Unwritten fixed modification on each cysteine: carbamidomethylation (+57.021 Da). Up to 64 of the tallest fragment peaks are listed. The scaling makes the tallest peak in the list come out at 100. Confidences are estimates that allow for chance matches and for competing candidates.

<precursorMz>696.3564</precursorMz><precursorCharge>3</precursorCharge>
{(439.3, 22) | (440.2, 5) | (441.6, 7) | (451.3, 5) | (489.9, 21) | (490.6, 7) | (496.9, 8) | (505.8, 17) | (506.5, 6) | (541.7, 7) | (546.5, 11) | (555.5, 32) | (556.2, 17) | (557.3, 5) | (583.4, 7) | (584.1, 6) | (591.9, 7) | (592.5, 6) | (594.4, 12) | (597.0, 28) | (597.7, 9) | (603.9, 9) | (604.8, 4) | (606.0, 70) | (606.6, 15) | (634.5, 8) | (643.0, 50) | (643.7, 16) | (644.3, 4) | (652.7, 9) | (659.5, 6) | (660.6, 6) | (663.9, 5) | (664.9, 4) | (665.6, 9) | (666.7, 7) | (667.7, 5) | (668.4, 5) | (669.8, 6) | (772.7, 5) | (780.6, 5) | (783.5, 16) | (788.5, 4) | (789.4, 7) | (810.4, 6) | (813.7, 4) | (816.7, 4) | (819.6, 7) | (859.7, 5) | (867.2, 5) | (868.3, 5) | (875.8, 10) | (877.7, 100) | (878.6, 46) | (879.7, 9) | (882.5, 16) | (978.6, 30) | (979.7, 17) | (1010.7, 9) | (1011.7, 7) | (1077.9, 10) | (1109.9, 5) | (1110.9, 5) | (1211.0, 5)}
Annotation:
665.6,y5+
780.6,y6+
877.7,y7+
439.3,y7++
978.6,y8+
489.9,y8++
783.5,b7+
882.5,b8+
1010.7,b9+
505.8,b9++
555.5,b10++
606.0,b11++
875.8,b16++
859.7,y7-H2O+
594.4,y10-H2O++
597.0,b11-H2O++
546.5,y4-H2O+ or b10-H2O++
878.6,y7+ 13C
979.7,y8+ 13C
1011.7,b9+ 13C
Best hit: LHECGSVVQVTPDTLIYR
How sure: confident, 99%
Other contenders: n/a
Chemical formula: C91H147N25O29S
Monoisotopic mass: 2086.0517 Da
Precursor mass error: -2.1 ppm
Explained intensity: 58%
Cleavages seen: 8 of 17
From protein: Zona pellucida sperm-binding protein 3 (ZP3, P79762)
Location: 108-125
Species: Gallus gallus
Stretches of unproven order: L1-V7, T14-I16, Y17-R18

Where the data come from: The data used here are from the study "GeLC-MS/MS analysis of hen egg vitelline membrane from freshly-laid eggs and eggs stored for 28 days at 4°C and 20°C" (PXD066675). Sample species: Gallus gallus. Proteins were digested with trypsin. MS used: LTQ Orbitrap Velos. Fragment tolerance: 0.5 m/z.